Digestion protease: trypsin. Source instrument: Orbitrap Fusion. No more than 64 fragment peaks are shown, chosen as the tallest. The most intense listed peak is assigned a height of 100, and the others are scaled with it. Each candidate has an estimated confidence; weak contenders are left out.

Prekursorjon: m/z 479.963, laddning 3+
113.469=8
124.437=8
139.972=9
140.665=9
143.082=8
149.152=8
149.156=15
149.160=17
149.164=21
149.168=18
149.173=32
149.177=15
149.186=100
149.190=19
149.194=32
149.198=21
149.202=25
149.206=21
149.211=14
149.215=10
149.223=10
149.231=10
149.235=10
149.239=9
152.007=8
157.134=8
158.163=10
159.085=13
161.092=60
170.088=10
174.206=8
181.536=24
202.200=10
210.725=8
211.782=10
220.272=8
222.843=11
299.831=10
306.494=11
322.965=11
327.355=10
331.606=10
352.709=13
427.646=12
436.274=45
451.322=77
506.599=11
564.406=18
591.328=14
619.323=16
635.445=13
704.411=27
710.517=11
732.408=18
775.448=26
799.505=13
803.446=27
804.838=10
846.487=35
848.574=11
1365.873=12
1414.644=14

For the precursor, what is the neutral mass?
It comes to 1436.867 Da, via (m/z − 1.00728) × 3.

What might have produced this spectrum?
ELRGYLAAIK[TMTpro], 99%

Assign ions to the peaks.
451.322 [y1], 564.406 [y2], 591.328 [a5], 619.323 [b5], 635.445 [y3], 704.411 [a6], 732.408 [b6], 775.448 [a7], 803.446 [b7]

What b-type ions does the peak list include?
b5, b6 and b7.

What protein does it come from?
Amphiphysin (Amph, Q7TQF7), residues 59 to 68; the same sequence is also encoded elsewhere (other genes: 1).